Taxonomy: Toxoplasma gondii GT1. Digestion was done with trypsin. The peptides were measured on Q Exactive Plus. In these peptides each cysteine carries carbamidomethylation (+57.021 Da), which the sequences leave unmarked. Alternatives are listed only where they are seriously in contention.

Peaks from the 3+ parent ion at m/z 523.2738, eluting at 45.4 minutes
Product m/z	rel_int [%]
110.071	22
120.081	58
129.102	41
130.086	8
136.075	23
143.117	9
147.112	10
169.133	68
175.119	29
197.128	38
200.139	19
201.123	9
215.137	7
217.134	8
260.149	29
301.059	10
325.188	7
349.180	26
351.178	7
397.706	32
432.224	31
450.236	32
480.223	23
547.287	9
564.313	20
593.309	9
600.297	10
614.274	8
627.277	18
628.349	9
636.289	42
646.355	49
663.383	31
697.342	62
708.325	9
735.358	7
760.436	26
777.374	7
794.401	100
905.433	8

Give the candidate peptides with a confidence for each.
KGYTPVQPPFFMR
Confidence in the match: 99%

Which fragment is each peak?
y6 at 794.401, internal-PV-CO at 169.133, y5 at 697.342, immonium F at 120.081, b6 at 646.355, internal-PV at 197.128, y6^2 at 397.706, b4 at 450.236, b4-H2O at 432.224, y1 at 175.119, y5^2 at 349.180, immonium Y at 136.075, y4 at 600.297, b5 at 547.287, b6-H2O at 628.349, y7-NH3 at 905.433, internal-PVQ at 325.188, y6-NH3 at 777.374

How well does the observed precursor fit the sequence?
-1.4 ppm, based on a calculated m/z of 523.2745.

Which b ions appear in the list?
b4, b5 and b6.

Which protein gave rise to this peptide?
serine--tRNA ligase (TGGT1_251690, S7WG10), residues 200 to 212.

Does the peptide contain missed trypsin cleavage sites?
After K1; 1 in total.